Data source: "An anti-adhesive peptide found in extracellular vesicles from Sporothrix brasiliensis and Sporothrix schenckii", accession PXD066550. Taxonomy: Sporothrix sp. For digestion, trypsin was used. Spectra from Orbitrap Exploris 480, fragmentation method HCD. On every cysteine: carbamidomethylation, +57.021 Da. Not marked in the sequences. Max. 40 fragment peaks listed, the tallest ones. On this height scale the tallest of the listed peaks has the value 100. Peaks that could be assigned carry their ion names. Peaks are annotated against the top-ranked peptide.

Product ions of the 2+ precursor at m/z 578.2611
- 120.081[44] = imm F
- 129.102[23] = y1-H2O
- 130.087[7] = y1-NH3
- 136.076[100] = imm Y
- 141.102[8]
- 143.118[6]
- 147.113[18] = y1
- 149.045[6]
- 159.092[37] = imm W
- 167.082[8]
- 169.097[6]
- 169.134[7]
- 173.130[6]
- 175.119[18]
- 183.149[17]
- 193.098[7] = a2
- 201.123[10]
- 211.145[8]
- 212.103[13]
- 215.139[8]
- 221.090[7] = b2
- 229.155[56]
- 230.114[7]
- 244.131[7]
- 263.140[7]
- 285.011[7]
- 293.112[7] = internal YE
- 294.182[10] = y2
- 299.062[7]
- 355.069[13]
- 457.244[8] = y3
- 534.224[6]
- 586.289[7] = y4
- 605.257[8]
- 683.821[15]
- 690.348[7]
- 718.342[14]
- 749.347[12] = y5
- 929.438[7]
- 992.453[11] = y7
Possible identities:
1. YGWYEYFK - high
Formula: C60H70N10O14
Monoisotopic mass: 1154.5073 Da
Precursor neutral mass: 1154.508 Da